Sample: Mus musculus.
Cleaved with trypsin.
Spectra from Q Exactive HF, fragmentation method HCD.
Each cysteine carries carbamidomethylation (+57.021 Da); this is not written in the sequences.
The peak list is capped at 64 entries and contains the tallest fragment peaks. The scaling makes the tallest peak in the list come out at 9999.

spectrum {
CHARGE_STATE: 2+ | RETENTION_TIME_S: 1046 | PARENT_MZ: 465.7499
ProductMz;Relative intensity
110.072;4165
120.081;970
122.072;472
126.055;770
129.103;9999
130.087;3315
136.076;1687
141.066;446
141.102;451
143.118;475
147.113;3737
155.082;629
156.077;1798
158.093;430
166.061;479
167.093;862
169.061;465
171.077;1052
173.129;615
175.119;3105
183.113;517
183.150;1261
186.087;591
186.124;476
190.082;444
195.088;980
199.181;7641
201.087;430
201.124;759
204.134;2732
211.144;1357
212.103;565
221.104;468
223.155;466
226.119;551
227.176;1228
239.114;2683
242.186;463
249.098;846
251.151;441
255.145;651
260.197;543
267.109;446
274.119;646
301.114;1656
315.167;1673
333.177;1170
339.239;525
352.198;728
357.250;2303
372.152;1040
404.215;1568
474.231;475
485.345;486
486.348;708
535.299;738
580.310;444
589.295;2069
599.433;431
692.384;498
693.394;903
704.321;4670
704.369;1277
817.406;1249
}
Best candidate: LLDGQAEGK
Match probability: 99%
Calculated monoisotopic mass: 929.4818 Da
Explained intensity: 51%
Backbone bonds with an ion: 7 of 8
Measured neutral mass: 929.485 Da
Residues whose order the peaks leave open: G4-Q5
Labelled peaks:
* 129.10 = y1-18
* 130.09 = y1-17
* 147.11 = y1
* 186.12 = y2-18
* 199.18 = a2
* 204.13 = y2
* 227.18 = b2
* 301.11 = internal DGQ
* 315.17 = y3-18
* 333.18 = y3
* 372.15 = internal DGQA
* 404.22 = y4
* 580.31 = b6-18
* 589.30 = y6
* 704.32 = y7
* 817.41 = y8